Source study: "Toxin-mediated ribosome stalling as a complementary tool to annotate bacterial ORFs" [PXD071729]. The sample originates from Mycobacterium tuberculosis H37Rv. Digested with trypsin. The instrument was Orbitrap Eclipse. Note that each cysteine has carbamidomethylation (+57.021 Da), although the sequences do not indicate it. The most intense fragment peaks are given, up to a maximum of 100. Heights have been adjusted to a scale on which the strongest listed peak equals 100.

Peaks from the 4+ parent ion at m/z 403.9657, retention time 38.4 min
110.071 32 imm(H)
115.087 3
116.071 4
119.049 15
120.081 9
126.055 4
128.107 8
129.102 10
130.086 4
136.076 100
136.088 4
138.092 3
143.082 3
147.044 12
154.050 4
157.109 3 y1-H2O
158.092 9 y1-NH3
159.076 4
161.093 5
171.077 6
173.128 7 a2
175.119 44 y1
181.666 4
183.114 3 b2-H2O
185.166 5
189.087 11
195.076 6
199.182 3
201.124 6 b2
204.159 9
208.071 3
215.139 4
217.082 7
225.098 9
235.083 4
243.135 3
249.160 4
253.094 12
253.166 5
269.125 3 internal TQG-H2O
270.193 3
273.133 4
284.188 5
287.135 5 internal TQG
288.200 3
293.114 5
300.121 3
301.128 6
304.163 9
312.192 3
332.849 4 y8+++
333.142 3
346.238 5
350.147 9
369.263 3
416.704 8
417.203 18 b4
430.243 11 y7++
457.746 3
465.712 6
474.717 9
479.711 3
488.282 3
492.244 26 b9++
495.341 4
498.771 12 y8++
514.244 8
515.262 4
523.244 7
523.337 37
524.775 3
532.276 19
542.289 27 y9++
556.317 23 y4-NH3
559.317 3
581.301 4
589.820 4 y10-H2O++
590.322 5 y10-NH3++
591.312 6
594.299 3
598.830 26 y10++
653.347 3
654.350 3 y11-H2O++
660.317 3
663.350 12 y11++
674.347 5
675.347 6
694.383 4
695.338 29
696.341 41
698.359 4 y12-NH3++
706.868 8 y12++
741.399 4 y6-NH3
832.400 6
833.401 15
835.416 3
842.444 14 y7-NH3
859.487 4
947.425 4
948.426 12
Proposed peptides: {"VTSELSHTQGELRR": 0.99}
PTMs: none; Elemental formula: C66H113N23O24; Calculated mass: 1611.8329 Da; Precursor mass error: +0.5 ppm; Matched intensity: 34%; Protein: Peptide chain release factor 2 (prfB, P9WHG1); Residues: 54-67; Stretches of unproven order: V1-T2, T8-Q9, G10-R13
Further peaks fit a co-eluting peptide: YPDHYEVER, charge 3, m/z 403.18; its peaks: 304.163 -> y2, 532.276 -> y4, 695.338 -> y5, 832.400 -> y6, 947.425 -> y7